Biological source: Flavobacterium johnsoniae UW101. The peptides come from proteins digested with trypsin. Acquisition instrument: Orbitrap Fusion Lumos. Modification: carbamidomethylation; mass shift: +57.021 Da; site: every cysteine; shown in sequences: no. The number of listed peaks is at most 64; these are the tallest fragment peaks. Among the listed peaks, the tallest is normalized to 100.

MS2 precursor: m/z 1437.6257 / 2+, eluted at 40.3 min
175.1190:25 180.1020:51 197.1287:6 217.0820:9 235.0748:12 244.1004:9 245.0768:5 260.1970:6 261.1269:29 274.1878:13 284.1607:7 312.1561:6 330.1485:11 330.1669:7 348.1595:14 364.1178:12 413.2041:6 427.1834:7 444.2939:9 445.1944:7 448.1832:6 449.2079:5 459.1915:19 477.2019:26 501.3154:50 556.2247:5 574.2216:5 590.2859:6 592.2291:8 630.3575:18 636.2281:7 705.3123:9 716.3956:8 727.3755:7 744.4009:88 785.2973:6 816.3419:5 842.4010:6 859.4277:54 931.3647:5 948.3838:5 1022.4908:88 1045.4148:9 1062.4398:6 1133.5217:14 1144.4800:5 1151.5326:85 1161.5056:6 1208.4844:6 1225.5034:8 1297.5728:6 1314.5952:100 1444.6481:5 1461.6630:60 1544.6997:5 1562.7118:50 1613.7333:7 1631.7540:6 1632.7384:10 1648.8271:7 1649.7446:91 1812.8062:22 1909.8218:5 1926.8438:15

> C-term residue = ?
R, arginine.

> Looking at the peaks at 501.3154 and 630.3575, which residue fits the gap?
The two peaks differ by 129.0421; this matches glutamate (E), residue mass 129.0426.

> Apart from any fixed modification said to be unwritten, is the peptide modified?
Yes, it bears oxidation on M2.

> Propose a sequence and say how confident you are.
{"LM[+15.9949]SELDENNYSTFYEYDNEGGLVR": "very strong, 99%"}

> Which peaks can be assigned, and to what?
1314.5952 y11 | 1649.7446 y14 | 744.4009 y7 | 1022.4908 y9 | 1151.5326 y10 | 1461.6630 y12 | 859.4277 y8 | 501.3154 y5 | 1562.7118 y13 | 261.1269 b2 | 477.2019 b4 | 175.1190 y1 | 1812.8062 y15 | 459.1915 b4-H2O | 630.3575 y6 | 1926.8438 y16 | 348.1595 b3 | 1133.5217 y10-H2O | 274.1878 y2 | 364.1178 int(M[+15.9949]SE) | 235.0748 int(M[+15.9949]S) | 330.1485 b3-H2O | 444.2939 y4 | 217.0820 int(SE) | 705.3123 b6 | 1045.4148 b9-NH3 | 1225.5034 b10 | 445.1944 int(SELD) | 727.3755 y7-NH3 | 284.1607 b3-CH4SO | 330.1669 int(SEL) | 1062.4398 b9 | 413.2041 b4-CH4SO | 197.1287 b2-CH4SO | 1208.4844 b10-NH3 | 1161.5056 b10-CH4SO | 842.4010 y8-NH3 | 590.2859 b5 | 1297.5728 y11-NH3 | 312.1561 int(SEL-H2O) | 931.3647 b8-NH3 | 1909.8218 y16-NH3 | 449.2079 a4 | 1544.6997 y13-H2O | 816.3419 b7-H2O | 1444.6481 y12-NH3 | 245.0768 int(DE)